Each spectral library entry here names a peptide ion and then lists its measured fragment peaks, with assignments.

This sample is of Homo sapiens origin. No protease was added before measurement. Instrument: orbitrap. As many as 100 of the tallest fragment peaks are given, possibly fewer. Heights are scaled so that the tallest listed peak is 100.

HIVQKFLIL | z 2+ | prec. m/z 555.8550
110.071 : 72 immonium H
112.087 : 3
119.049 : 4
120.081 : 100 immonium F
129.102 : 22
132.102 : 8 y1
133.086 : 3
136.076 : 57
141.102 : 3
147.044 : 3
159.092 : 4
165.055 : 22
166.086 : 18
178.134 : 7
182.081 : 43
183.149 : 4
184.073 : 8
199.181 : 8
201.123 : 9
207.113 : 5
211.144 : 4
223.155 : 44 a2
228.134 : 5
229.119 : 5
231.113 : 4
231.149 : 4
233.165 : 47
240.134 : 4
245.187 : 4 y2
251.151 : 30 b2
261.124 : 4
261.160 : 31
269.113 : 8
276.135 : 5
277.118 : 8
288.102 : 3
293.114 : 5
295.165 : 6
295.177 : 2 b5-NH3²⁺
304.130 : 4
318.145 : 3
326.340 : 2
327.148 : 2
330.181 : 3
332.208 : 10 b3-H2O
337.720 : 2
339.239 : 3
346.233 : 3
350.219 : 11 b3
356.232 : 2 internal VQK
374.207 : 7
389.217 : 2
404.229 : 2 internal QKF
411.255 : 4
433.765 : 4 b7²⁺
435.172 : 2
442.241 : 2
445.247 : 2
453.799 : 3
459.294 : 2
469.251 : 3
478.277 : 9 b4
485.288 : 6
487.291 : 2
495.304 : 8
498.399 : 2
502.303 : 7
502.338 : 4 internal KFLI
503.298 : 3 internal VQKF
532.270 : 3
539.228 : 2
542.108 : 2
571.359 : 3
582.336 : 8
585.377 : 2
588.387 : 4
606.372 : 5 b5
613.371 : 2
615.386 : 6
616.384 : 14
633.435 : 3 y5
667.422 : 9
684.448 : 4
695.420 : 30
725.446 : 11 a6
729.468 : 4
732.323 : 3
735.429 : 24 b6-H2O
739.273 : 2
753.438 : 14 b6
754.925 : 2
768.403 : 9
832.479 : 5
838.529 : 34 a7
851.391 : 19
866.527 : 5 b7
870.568 : 3
879.386 : 17
941.605 : 4
951.613 : 13
Posterior probability: 99%

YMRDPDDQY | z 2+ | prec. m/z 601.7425
110.071 : 4
112.087 : 4 immonium R-NH3
115.087 : 2
119.049 : 5
123.044 : 3
129.066 : 2
129.102 : 15
133.061 : 5
133.086 : 3
136.076 : 100 immonium Y
147.044 : 4
147.113 : 2
157.108 : 2
165.055 : 18
171.076 : 2
173.128 : 33
182.081 : 26 y1
185.092 : 3 internal DP-CO
187.144 : 3
201.123 : 15
202.086 : 3
213.087 : 4 internal DP
215.139 : 2
216.098 : 2 internal DQ-CO
219.113 : 25
226.155 : 4
227.032 : 2
230.114 : 3
230.150 : 2
244.093 : 2 internal DQ
247.108 : 14
255.109 : 4
267.117 : 19 a2
271.123 : 3
272.136 : 4 internal RD
283.623 : 2 b4²⁺
292.129 : 7 y2-H2O
293.113 : 13 y2-NH3
295.112 : 2 b2
327.098 : 3
328.113 : 7 internal DPD
333.039 : 16
345.141 : 3
346.208 : 3
348.119 : 4
386.149 : 3
403.175 : 6 internal MRD
405.154 : 4
408.139 : 3 y3-NH3
437.235 : 2
451.212 : 10 b3
469.223 : 4
471.255 : 2
484.215 : 5 internal RDPD
487.252 : 3
494.253 : 7
496.772 : 8
544.270 : 2
549.212 : 6 b4-NH3
566.205 : 2
566.239 : 34 b4
570.307 : 13
575.351 : 5
582.214 : 4
599.241 : 15
615.255 : 9
616.330 : 3
658.298 : 3
663.295 : 2 b5
680.319 : 5
687.366 : 2
690.378 : 8
706.332 : 7
712.273 : 3
727.301 : 6
729.414 : 3
730.281 : 27
747.308 : 4
778.318 : 53 b6
789.446 : 6
795.345 : 4
800.454 : 2
821.360 : 12
840.332 : 2
875.336 : 4 b7-H2O
876.328 : 3 b7-NH3
890.495 : 17
892.352 : 2
893.346 : 83 b7
908.376 : 4 y7
910.371 : 11
972.808 : 2
993.410 : 2 a8
1003.579 : 6
1004.371 : 2 b8-NH3
1016.569 : 2
1021.404 : 11 b8
1039.416 : 2 y8
1179.314 : 2
1179.415 : 3
Posterior probability: 99%

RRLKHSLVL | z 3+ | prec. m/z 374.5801
110.071 : 6 immonium H
111.044 : 4
112.087 : 2 immonium R-NH3
120.081 : 28
120.595 : 2
127.086 : 1
129.102 : 48
132.102 : 17 y1
133.086 : 1
136.076 : 5
137.060 : 2
140.071 : 1
147.113 : 2
155.118 : 2
157.108 : 2 b2²⁺
166.086 : 11
171.065 : 1
173.129 : 3
184.108 : 2
185.128 : 1
198.037 : 2
201.123 : 2
202.736 : 1
203.081 : 5
212.103 : 3
212.140 : 1
215.139 : 1
225.159 : 2
227.023 : 1
227.031 : 4
227.114 : 2
227.175 : 2
227.661 : 4
230.113 : 2
230.150 : 3
231.171 : 2 y2
232.653 : 2
236.174 : 2
241.659 : 3
243.088 : 4
254.162 : 3
268.178 : 9
268.189 : 2
268.850 : 2
285.098 : 2
285.204 : 4
286.011 : 2
294.181 : 5
297.859 : 3
304.807 : 2
316.211 : 7
320.233 : 7
338.244 : 6
356.070 : 4
356.210 : 11
357.119 : 4
358.068 : 3
365.667 : 2
367.211 : 3
367.232 : 3
369.199 : 5
381.260 : 2
389.720 : 4
423.751 : 3
432.264 : 4
437.280 : 4 b7-H2O²⁺
438.317 : 1
443.320 : 2
446.787 : 2
454.314 : 3
461.241 : 5
464.302 : 3
472.342 : 2
474.275 : 4
481.325 : 4
481.822 : 9
482.305 : 11
482.788 : 6
487.781 : 2
494.738 : 2
496.321 : 2
499.336 : 2
505.278 : 2
506.262 : 4
553.386 : 3
570.408 : 13
573.006 : 5
575.007 : 7
598.402 : 3
749.314 : 4
750.484 : 5 a6
760.467 : 15 b6-H2O
778.479 : 14 b6
799.516 : 3
845.559 : 12
846.545 : 10
863.567 : 100 a7
874.545 : 8 b7-NH3
891.563 : 22 b7
990.631 : 8 b8
Posterior probability: 90%

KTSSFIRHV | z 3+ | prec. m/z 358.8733
110.071 : 100 immonium H
111.044 : 14
112.087 : 9 immonium R-NH3
115.087 : 17
116.071 : 12
118.086 : 19 y1
120.081 : 64 immonium F
127.039 : 18
129.055 : 13
129.102 : 56
143.082 : 14
147.076 : 9
155.081 : 17
157.061 : 12
157.108 : 10
160.463 : 6
161.092 : 26
171.076 : 17
175.071 : 18
175.336 : 6
183.077 : 7
185.103 : 9
189.087 : 14
195.113 : 7
199.108 : 12
199.669 : 6
203.066 : 12
203.080 : 13
207.113 : 10
227.025 : 11
227.035 : 18
240.098 : 10
240.637 : 6
251.091 : 8
253.166 : 11
255.146 : 20 y2
274.187 : 16
286.151 : 8
287.007 : 9
289.003 : 9
299.158 : 7
325.198 : 15
328.691 : 7
336.203 : 10 y5²⁺
341.018 : 19
344.976 : 7
362.699 : 8
372.206 : 9
386.200 : 10 b4-H2O
394.220 : 10 y3-NH3
401.223 : 11
403.230 : 22
405.228 : 12
411.246 : 42 y3
416.694 : 7
419.244 : 20
423.235 : 11 y7²⁺
429.719 : 11
473.236 : 12
504.292 : 9 internal SFIR
516.314 : 16
518.311 : 75
520.308 : 8
524.301 : 10
524.330 : 47 y4
537.010 : 9
655.371 : 34
671.399 : 50 y5
688.109 : 9
692.373 : 24
740.418 : 10 y6-H2O
742.049 : 9
742.402 : 30
758.431 : 93 y6
831.377 : 24
845.464 : 42 y7
1072.056 : 11
Posterior probability: 99%

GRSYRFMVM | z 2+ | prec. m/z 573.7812
110.071 : 8
111.044 : 4
112.087 : 7 immonium R-NH3
113.060 : 2
113.071 : 2
115.087 : 10
118.086 : 2
120.081 : 25 immonium F
129.102 : 16
132.102 : 2
133.032 : 4
133.086 : 15
136.076 : 18 immonium Y
140.082 : 5
142.301 : 2
148.726 : 2
150.058 : 14 y1
155.070 : 4
155.081 : 4
157.109 : 5
173.349 : 2
187.144 : 2
197.103 : 14 b2-NH3
201.124 : 4
203.081 : 6
203.121 : 4
213.266 : 2
214.130 : 4 b2
226.119 : 2
226.156 : 2
227.032 : 3
227.103 : 6
227.419 : 2
233.129 : 3
242.151 : 3
247.144 : 3
247.673 : 2
249.127 : 5 y2
251.122 : 3
273.112 : 2
275.151 : 7
290.157 : 2
302.153 : 11 b5-NH3²⁺
320.172 : 5
331.174 : 2
340.680 : 3
344.680 : 7
352.162 : 2
361.690 : 3
363.191 : 3
370.204 : 5
375.688 : 8 b6-NH3²⁺
384.704 : 2
390.178 : 3
398.203 : 3
441.208 : 3 b7-NH3²⁺
449.228 : 3
458.726 : 11
460.270 : 2
460.751 : 8
464.225 : 3 b4
481.252 : 5
499.255 : 3 b8²⁺
508.287 : 2
509.281 : 4
515.226 : 3
526.189 : 2
532.251 : 9
545.272 : 5 y8²⁺
545.318 : 3
551.825 : 3
565.323 : 12
578.303 : 4
603.299 : 25 b5-NH3
615.419 : 5
620.326 : 12 b5
671.324 : 4
707.362 : 6
722.372 : 23
750.368 : 42 b6-NH3
767.384 : 3
784.407 : 5
802.390 : 6
805.407 : 6
827.499 : 11
846.398 : 5 y6
853.413 : 31
855.474 : 6
870.439 : 21
881.408 : 36 b7-NH3
933.435 : 23 y7
952.484 : 11
969.508 : 16
980.480 : 4 b8-NH3
990.563 : 6
1015.512 : 61
1033.577 : 52
1146.554 : 100 precursor
1146.663 : 79
1179.637 : 7
Posterior probability: 99%